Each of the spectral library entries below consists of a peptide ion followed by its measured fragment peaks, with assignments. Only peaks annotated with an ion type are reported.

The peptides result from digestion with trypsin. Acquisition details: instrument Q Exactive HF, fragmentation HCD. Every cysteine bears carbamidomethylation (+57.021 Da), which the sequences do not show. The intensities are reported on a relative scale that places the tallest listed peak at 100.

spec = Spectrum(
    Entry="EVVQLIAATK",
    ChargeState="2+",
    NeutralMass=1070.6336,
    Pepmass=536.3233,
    productMz=[101.071, 102.055, 129.102, 130.086, 147.112, 201.122, 211.107, 229.117, 248.159, 310.174, 319.196, 341.217, 363.728, 390.233, 503.318, 616.400, 727.435, 744.456, 843.526],
    RelativeIntensity=[28.8, 18.4, 46.4, 16.3, 29.7, 100.0, 18.4, 34.7, 20.8, 11.1, 17.4, 10.9, 10.3, 32.5, 23.7, 26.0, 18.3, 11.7, 15.4],
    ann=["Q immonium", "a1", "y1-H2O", "y1-NH3", "y1", "a2", "b2-H2O", "b2", "y2", "b3-H2O", "y3", "VQL internal", "y7-H2O++", "y4", "y5", "y6", "y7-NH3", "y7", "y8"]
)
Conf.: very high

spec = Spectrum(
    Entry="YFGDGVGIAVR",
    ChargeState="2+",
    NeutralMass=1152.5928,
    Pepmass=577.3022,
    productMz=[120.080, 136.075, 175.118, 283.143, 311.138, 345.222, 515.328, 671.417, 786.446, 843.465, 990.535],
    RelativeIntensity=[100.0, 68.2, 14.3, 35.9, 3.9, 3.3, 13.2, 17.2, 4.8, 33.0, 5.8],
    ann=["F immonium", "Y immonium", "y1", "a2", "b2", "y3", "y5", "y7", "y8", "y9", "y10"]
)
Conf.: very high

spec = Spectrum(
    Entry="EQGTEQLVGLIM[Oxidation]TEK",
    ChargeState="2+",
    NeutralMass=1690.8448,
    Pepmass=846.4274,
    productMz=[102.055, 129.102, 131.081, 147.112, 159.076, 240.097, 241.080, 258.107, 297.119, 377.201, 398.165, 460.238, 524.236, 527.206, 573.321, 655.264, 743.427, 768.347, 807.425, 842.494, 906.493, 955.577, 1019.579, 1147.637, 1276.686],
    RelativeIntensity=[29.7, 30.4, 24.6, 18.5, 14.7, 79.6, 15.3, 39.5, 26.4, 29.5, 42.7, 28.1, 38.8, 29.2, 13.6, 12.6, 59.0, 22.7, 100.0, 35.3, 53.6, 18.7, 29.3, 12.3, 12.5],
    ann=["a1", "y1-H2O", "GT-CO internal", "y1", "GT internal", "b2-H2O", "b2-NH3", "b2", "b3-H2O", "y3", "b4-H2O", "y4-CH4SO", "y4", "b5-H2O", "y5-CH4SO", "b6-H2O", "y7-CH4SO", "b7-H2O", "y7", "y8-CH4SO", "y8", "y9-CH4SO", "y9", "y10", "y11"]
)
Conf.: very high